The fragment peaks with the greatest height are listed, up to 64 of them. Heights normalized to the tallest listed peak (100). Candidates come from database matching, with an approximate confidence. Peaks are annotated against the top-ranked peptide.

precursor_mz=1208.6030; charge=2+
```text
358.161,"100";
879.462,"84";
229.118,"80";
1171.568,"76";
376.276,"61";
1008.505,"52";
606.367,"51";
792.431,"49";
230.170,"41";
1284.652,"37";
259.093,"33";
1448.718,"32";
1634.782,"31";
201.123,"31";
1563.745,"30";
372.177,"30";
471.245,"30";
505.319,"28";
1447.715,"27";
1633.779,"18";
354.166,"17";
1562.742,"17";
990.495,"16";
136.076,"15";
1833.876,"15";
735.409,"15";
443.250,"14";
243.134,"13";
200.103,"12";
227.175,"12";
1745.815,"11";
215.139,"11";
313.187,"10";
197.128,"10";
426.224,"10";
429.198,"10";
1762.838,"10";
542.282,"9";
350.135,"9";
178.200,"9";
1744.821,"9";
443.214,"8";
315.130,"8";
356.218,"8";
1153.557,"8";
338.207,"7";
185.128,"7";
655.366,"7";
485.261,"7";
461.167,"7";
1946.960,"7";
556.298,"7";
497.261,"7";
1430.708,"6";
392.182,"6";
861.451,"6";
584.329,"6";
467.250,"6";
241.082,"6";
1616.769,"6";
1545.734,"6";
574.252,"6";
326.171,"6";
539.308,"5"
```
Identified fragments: 376.276 -> y1 +K[TMT6plex]; 505.319 -> y2 +E; 606.367 -> y3 +T; 735.409 -> y4 +E; 792.431 -> y5 +G; 879.462 -> y6 +S; 1008.505 -> y7 +E; 1171.568 -> y8 +Y; 1284.652 -> y9 +L; 1447.715 -> y10 +Y; 1562.742 -> y11 +D; 1633.779 -> y12 +A; 229.118 -> b2 +VE; 358.161 -> b3 +E; 471.245 -> b4 +I; 584.329 -> b5 +L; 655.366 -> b6 +A; 861.451 -> y6-H2O; 990.495 -> y7-H2O; 1153.557 -> y8-H2O; 1744.821 -> y13-NH3; 201.123 -> a2; 443.250 -> a4; 185.128 -> internal-LA; 200.103 -> internal-AQ; 215.139 -> internal-EI-CO; 227.175 -> internal-IL; 241.082 -> internal-EE-H2O; 243.134 -> internal-EI; 259.093 -> internal-EE; 313.187 -> internal-LAQ; 315.130 -> internal-QAD; 338.207 -> internal-EIL-H2O; 350.135 -> internal-ADY; 354.166 -> internal-EEI-H2O; 356.218 -> internal-EIL; 372.177 -> internal-EEI; 392.182 -> internal-DYL; 485.261 -> internal-EEIL; 136.076 -> immonium Y; 230.170 -> cleaved tag; 1448.718 -> y10 M+1; 1563.745 -> y11 M+1; 1634.782 -> y12 M+1; 1745.815 -> y13-NH3 M+1
Suggested sequence: VEEILAQADYLYESGETEK[TMT6plex] (prob. 99%)
Cleavages seen: 17 of 18 | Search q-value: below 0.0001 | Neutral mass: 2415.191 Da

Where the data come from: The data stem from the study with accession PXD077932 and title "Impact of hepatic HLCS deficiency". The biological material was derived from Mus musculus. enzyme=trypsin. Data were collected with HCD fragmentation on Orbitrap Fusion Lumos.